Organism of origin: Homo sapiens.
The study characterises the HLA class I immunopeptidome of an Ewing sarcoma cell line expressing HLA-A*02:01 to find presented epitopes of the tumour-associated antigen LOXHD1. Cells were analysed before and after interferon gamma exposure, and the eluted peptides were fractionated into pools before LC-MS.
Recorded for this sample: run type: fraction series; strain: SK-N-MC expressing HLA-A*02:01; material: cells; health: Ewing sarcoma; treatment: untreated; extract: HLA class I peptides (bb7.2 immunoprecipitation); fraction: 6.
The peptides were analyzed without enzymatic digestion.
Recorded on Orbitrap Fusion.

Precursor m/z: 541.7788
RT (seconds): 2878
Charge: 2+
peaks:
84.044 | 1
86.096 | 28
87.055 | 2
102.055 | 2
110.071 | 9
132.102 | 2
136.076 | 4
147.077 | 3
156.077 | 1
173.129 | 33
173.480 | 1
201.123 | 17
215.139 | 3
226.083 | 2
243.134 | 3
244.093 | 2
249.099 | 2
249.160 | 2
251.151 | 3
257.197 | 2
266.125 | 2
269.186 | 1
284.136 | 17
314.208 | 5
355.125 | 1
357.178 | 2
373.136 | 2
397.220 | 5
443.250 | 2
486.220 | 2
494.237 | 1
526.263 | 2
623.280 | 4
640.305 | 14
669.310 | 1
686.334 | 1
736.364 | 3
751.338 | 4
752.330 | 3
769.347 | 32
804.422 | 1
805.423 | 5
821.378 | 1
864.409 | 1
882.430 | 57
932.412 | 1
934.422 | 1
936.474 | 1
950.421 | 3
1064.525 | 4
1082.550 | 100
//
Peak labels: 147.077 (y_1 +Q), 284.136 (y_2 +H), 397.220 (y_3 +I), 526.263 (y_4 +E), 640.305 (y_5 +N), 769.347 (y_6 +E), 882.430 (y_7 +I), 201.123 (b_2 +SL), 314.208 (b_3 +I), 443.250 (b_4 +E), 686.334 (b_6 +NE), 936.474 (b_8 +IH), 266.125 (y_2-H2O), 623.280 (y_5-NH3), 751.338 (y_6-H2O), 669.310 (b_6-NH3), 173.129 (a_2), 1082.550 (parent), 215.139 (internal IE-CO), 226.083 (internal EN-H2O), 243.134 (internal IE), 244.093 (internal EN), 251.151 (internal IH), 355.125 (internal ENE-H2O), 357.178 (internal IEN), 373.136 (internal ENE), 486.220 (internal IENE), 494.237 (internal NEIH), 84.044 (immonium E-H2O), 86.096 (immonium L/I), 87.055 (immonium N), 102.055 (immonium E), 110.071 (immonium H)
First choice: SLIENEIHQ, near certain
Modifications: none; Theoretical neutral mass: 1081.5404 Da; Share of listed intensity explained: 91%; Backbone bonds with an ion: 7 of 8; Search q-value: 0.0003; From protein: Mechanosensitive cation channel TMEM63B (TMEM63B, Q5T3F8)